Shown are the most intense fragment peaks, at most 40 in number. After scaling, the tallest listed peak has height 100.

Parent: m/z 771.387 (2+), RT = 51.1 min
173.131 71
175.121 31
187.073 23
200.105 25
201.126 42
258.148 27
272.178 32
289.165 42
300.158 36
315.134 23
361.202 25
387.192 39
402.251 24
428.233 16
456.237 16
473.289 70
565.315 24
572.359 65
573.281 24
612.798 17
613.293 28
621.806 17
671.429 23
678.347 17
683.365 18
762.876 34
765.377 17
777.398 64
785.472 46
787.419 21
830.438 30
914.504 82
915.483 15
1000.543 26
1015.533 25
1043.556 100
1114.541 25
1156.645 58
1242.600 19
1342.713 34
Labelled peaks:
175.121  y1 +R
456.237  y4 +SGH
683.365  y6 +NL
830.438  y7 +F
1000.543  y9 +GL
What it could be:
  [Gln->pyro-Glu]-QATEEGLFNLSGHR [90%]
Elemental formula: C66H100N20O23
Intensity explained: 9%
Backbone bonds with an ion: 5 of 13
Order taken from the database: Q1-E5, G6-L7, N9-L10, S11-H13
Probable co-eluting peptide: SLGELEENVVAINR, 2+, precursor 771.92. Ions: b2 201.126, b3 258.148, y2 289.165, b4 387.192, y3 402.251, y4 473.289, y5 572.359, y6 671.429, y7 785.472, y9 1043.556, y10 1156.645, y12 1342.713

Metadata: Recorded for this sample: material: bacterial cells; medium: meat simulation medium; time: exponential growth phase. Enzyme used for proteolysis: trypsin. Acquisition: HCD on Q Exactive HF-X.